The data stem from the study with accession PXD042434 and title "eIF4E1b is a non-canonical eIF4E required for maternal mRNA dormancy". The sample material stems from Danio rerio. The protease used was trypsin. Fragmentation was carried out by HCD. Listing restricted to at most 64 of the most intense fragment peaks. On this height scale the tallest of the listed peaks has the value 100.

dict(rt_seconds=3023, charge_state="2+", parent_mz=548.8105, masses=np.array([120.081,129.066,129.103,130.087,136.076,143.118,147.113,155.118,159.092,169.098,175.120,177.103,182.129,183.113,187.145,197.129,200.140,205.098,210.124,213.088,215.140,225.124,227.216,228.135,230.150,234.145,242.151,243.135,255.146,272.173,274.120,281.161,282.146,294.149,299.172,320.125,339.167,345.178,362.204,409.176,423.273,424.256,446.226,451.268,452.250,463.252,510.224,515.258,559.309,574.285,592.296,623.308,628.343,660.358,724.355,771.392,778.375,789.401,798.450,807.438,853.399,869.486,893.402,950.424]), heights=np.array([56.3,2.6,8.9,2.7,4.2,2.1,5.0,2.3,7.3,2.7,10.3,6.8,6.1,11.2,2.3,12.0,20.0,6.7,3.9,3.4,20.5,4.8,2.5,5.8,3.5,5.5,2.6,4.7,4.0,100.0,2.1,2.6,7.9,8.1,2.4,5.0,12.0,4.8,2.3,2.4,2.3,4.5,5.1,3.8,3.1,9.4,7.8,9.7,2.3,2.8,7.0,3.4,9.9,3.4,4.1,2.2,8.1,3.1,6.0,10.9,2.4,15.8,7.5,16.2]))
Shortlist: {"QVAGLIGADPR": "very strong, 99%"}
Modifications: none | Precursor mass error: +2.5 ppm | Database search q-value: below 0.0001 | Source protein: Cysteine desulfurase (nfs1, Q1LYQ9) | Observed mass: 1095.606 Da | Order not fixed by the main ion series: Q1-V2, G4-L5, G7-D9
Peaks accounted for: 175.120 y1+, 272.173 y2+, 515.258 y5+, 628.343 y6+, 798.450 y8+, 869.486 y9+, 228.135 b2+, 299.172 b3+, 255.146 y2-NH3+, 210.124 b2-H2O+, 281.161 b3-H2O+, 282.146 b3-NH3+, 339.167 b4-NH3+, 451.268 b5-H2O+, 452.250 b5-NH3+, 807.438 b9-H2O+, 200.140 a2+, 129.066 int(AG), 213.088 int(DP), 242.151 int(AGL)
Probably co-isolated: FGDWETQSK (2+), giving 147.113 y1+, 205.098 b2+, 234.145 y2+, 320.125 b3+, 362.204 y3+, 463.252 y4+, 592.296 y5+, 778.375 y6+, 893.402 y7+, 950.424 y8+